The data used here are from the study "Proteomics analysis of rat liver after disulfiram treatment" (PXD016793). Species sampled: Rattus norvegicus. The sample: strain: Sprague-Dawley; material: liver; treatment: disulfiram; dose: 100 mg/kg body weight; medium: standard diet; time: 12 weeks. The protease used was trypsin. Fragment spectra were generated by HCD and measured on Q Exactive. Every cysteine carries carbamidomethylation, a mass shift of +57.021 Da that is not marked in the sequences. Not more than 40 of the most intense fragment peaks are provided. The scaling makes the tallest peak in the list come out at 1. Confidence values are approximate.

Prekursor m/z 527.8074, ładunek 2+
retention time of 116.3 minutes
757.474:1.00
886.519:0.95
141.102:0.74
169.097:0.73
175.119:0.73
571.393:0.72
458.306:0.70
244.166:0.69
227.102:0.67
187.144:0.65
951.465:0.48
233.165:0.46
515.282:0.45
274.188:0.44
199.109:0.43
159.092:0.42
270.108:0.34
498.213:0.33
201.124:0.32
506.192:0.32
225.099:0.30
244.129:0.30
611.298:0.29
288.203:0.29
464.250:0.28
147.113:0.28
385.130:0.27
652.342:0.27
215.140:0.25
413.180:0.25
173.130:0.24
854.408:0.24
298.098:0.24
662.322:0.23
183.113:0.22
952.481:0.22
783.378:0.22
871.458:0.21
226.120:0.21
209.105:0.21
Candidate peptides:
1. APEWLGLIR	0.99
Modified residues: none | Elemental formula: C50H79N13O12 | Monoisotopic mass: 1053.5971 Da | Precursor mass error: +3.0 ppm | Matched intensity: 39% | Bonds covered: 6 of 8 | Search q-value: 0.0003 | Protein: Immunoglobulin V-set domain-containing protein (ENSRNOG00000066892, F1M0U4) | Organism: Rattus norvegicus
Marked peaks:
757.474:1.00 = y6
886.519:0.95 = y7
141.102:0.74 = a2
169.097:0.73 = b2
175.119:0.73 = y1
571.393:0.72 = y5
458.306:0.70 = y4
244.166:0.69 = none
227.102:0.67 = none
187.144:0.65 = none
951.465:0.48 = none
233.165:0.46 = none
515.282:0.45 = none
274.188:0.44 = none
199.109:0.43 = none
159.092:0.42 = immonium W
270.108:0.34 = none
498.213:0.33 = none
201.124:0.32 = none
506.192:0.32 = none
225.099:0.30 = none
244.129:0.30 = none
611.298:0.29 = none
288.203:0.29 = y2
464.250:0.28 = none
147.113:0.28 = none
385.130:0.27 = none
652.342:0.27 = none
215.140:0.25 = none
413.180:0.25 = internal PEW
173.130:0.24 = none
854.408:0.24 = none
298.098:0.24 = none
662.322:0.23 = none
183.113:0.22 = none
952.481:0.22 = none
783.378:0.22 = none
871.458:0.21 = none
226.120:0.21 = none
209.105:0.21 = none